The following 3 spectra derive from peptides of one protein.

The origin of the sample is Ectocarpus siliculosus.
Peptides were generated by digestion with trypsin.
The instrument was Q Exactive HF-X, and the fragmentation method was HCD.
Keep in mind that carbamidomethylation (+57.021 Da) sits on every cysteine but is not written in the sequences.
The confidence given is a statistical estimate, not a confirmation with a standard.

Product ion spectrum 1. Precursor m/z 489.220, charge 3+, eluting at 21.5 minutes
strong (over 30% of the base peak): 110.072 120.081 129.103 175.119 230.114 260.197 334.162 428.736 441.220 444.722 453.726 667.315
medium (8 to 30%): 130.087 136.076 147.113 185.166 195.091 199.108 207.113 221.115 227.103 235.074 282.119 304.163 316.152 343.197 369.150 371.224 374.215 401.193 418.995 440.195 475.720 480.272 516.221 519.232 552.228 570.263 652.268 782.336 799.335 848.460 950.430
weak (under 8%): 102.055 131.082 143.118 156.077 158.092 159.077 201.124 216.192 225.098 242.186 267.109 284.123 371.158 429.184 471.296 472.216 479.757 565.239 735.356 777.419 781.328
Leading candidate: FSGHSPADPEHER (very strong, 99%)
Identified fragments:
102.055	Imm-E
110.072	Imm-H
120.081	Imm-F
158.092	y1-NH3
175.119	y1
207.113	a2
221.115	y3++
282.119	internal SGH
284.123	internal PAD
304.163	y2
334.162	y5++
369.150	internal SGHS
371.158	internal SPAD
401.193	a4
429.184	b4
440.195	y12+++
441.220	y3
475.720	y8++
516.221	b5
519.232	y9++
570.263	y4
667.315	y5
781.328	b8-H2O
782.336	y6
799.335	b8
950.430	y8

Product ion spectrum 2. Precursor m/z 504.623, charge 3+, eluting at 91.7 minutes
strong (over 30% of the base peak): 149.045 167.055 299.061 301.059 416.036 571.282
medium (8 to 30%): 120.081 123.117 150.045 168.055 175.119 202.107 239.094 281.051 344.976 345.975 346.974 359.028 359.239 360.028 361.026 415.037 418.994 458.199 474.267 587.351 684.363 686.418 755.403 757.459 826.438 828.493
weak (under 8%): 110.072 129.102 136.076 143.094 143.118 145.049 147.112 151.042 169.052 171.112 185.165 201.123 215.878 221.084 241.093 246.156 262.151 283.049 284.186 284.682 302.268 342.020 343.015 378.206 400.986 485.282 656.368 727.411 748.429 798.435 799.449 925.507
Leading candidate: RGEDLIAAVLDLAR (very strong, 99%)
Identified fragments:
175.119	y1
246.156	y2
359.239	y3
378.206	b7++
458.199	b4
474.267	y4
571.282	b5
587.351	y5
656.368	a6
684.363	b6
686.418	y6
727.411	a7
755.403	b7
757.459	y7
826.438	b8
828.493	y8
925.507	b9

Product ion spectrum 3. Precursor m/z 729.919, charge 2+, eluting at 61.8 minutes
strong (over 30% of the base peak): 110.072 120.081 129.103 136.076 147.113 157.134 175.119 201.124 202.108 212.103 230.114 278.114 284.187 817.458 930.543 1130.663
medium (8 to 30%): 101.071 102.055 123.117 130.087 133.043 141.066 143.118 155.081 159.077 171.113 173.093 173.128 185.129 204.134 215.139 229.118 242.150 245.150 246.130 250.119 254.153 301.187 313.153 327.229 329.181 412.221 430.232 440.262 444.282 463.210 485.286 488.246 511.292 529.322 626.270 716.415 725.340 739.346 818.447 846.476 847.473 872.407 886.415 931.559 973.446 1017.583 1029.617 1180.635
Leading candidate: GTAVTVLTYLHGVK (very strong, 99%)
Identified fragments:
110.072	Imm-H
129.103	y1-H2O
130.087	y1-NH3
136.076	Imm-Y
141.066	b2-H2O
147.113	y1
159.077	b2
212.103	b3-H2O
230.114	b3
301.187	a4
329.181	b4
412.221	b5-H2O
430.232	b5
440.262	y4
511.292	b6-H2O
716.415	y6
817.458	y7
930.543	y8
1029.617	y9
1130.663	y10

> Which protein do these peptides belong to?
Pyruvate dehydrogenase (PDH, D8LEK3).

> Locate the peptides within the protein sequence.
FSGHSPADPEHER (348-360), GTAVTVLTYLHGVK (681-694), RGEDLIAAVLDLAR (791-804).

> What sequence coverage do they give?
Coverage = 41/806 residues = 5%.